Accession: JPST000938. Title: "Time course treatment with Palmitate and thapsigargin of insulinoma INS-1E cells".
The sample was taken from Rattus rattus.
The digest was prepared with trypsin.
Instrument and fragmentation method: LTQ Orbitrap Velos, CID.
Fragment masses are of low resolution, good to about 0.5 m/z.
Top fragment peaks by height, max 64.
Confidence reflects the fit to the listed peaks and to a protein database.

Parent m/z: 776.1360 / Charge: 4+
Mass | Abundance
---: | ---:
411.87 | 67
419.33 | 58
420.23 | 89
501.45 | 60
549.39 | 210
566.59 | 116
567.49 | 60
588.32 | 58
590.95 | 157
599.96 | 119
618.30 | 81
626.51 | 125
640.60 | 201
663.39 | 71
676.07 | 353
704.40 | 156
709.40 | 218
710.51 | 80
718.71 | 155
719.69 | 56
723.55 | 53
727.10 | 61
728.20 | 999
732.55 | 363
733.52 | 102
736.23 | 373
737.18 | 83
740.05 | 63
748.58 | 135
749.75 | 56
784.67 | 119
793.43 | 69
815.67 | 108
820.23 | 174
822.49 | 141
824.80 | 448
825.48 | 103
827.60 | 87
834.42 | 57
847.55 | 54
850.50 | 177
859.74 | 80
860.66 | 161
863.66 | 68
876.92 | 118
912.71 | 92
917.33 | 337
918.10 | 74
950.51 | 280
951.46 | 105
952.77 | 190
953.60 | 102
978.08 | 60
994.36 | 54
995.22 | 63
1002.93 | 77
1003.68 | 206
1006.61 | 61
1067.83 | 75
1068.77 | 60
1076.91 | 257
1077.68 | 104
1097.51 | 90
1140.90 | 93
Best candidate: (+304.21)-DEC(+57.02)LQFTANALALAM(+15.99)ERDGSSGGVIR, 0.99
Mods: an iTRAQ 8-plex tag on the N-terminus, carbamidomethylation on C3 and oxidation on M15 | Chemical formula: C122[13C]7H213N38[15N]O45S2 | Precursor error: -2.4 ppm | Share of listed intensity explained: 55% | Cleavages seen: 15 of 25 | Neutral mass: 3100.515 Da
Peak identities: b1 = 420.23 | y5 = 501.45 | b2 = 549.39 | y6 = 588.32 | y12++ = 640.60 | y13++ = 676.07 | b3 = 709.40 | b3 iso1 = 710.51 | y14-H2O++ = 723.55 | b10++ = 728.20 | y8 or y14++ = 732.55 | y16-H2O++ = 815.67 | b4 = 822.49 | y16++ = 824.80 | y9 = 847.55 | y18++ = 917.33 | b5 = 950.51 | b5 iso1 = 951.46 | y19++ = 952.77 | y10 = 1003.68 | y21++ = 1076.91 | b6 = 1097.51 | y22++ = 1140.90